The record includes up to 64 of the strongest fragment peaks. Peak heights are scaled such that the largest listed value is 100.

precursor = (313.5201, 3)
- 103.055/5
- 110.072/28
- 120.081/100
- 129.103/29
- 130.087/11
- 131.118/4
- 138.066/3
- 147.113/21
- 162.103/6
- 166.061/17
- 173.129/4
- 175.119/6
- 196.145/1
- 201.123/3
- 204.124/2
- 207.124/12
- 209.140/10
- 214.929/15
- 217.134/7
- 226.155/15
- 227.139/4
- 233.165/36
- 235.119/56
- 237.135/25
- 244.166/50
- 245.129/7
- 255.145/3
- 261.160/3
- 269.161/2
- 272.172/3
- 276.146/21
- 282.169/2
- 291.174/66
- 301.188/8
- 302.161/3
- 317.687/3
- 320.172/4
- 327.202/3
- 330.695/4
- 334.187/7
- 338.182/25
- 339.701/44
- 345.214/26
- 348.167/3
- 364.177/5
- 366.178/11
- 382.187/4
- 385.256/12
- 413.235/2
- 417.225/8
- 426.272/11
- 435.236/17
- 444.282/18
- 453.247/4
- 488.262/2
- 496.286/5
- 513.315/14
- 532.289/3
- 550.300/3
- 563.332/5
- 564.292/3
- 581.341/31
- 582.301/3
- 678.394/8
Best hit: LFPHVTPK
How sure: 99%
Next best: none in contention
PTMs: none | Intensity explained: 80% | Bond coverage: 7 of 7 | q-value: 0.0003 | Taxon: Homo sapiens | Residues whose order the peaks leave open: none
Matched peaks: H immonium = 110.072, F immonium = 120.081, y1-H2O = 129.103, y1-NH3 = 130.087, y1 = 147.113, internal-VT-CO = 173.129, internal-VT = 201.123, internal-PH-CO = 207.124, internal-HV-CO = 209.140, internal-FP-CO = 217.134, y2-H2O = 226.155, y2-NH3 = 227.139, a2 = 233.165, internal-PH = 235.119, internal-HV = 237.135, y2 = 244.166, internal-FP = 245.129, b2 = 261.160, y5-H2O++ = 282.169, y5++ = 291.174, internal-HVT-H2O = 320.172, y3-H2O = 327.202, y6-H2O++ = 330.695, internal-PHV = 334.187, internal-HVT = 338.182, y6++ = 339.701, y3 = 345.214, internal-FPH = 382.187, y7++ = 413.235, y4-H2O = 426.272, internal-PHVT = 435.236, y4 = 444.282, internal-PHVTP = 532.289, y5-H2O = 563.332, y5 = 581.341, y6 = 678.394

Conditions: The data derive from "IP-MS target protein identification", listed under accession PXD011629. Experimental condition: material: SDS-PAGE gel band of immunoprecipitate; treatment: immunoprecipitation with monoclonal antibody; extract: antibody pull-down, in-gel digest. Digestion protease: trypsin. Fragmentation type: HCD.